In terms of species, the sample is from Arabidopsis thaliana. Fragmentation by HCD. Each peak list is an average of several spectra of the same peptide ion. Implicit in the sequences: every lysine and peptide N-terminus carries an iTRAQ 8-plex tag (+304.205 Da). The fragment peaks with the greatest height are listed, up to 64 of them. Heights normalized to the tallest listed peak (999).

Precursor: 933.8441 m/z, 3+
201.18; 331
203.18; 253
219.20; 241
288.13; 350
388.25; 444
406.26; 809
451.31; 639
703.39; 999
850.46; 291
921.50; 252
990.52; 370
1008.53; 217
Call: TPAEFASVGSNIFGTFGTFLK
Posterior probability: 0.90
Monoisotopic mass: 2798.5104 Da
Bonds covered: 6 of 20
Protein: Glutathione S-transferase DHAR1, mitochondrial (DHAR1, Q9FWR4)
Taxon: Arabidopsis thaliana
Residues whose order the peaks leave open: P2-E4, V8-L20
Matched peaks: 406.26 (b1); 451.31 (y1); 703.39 (b4); 850.46 (b5); 921.50 (b6); 990.52 (b7-H2O); 1008.53 (b7)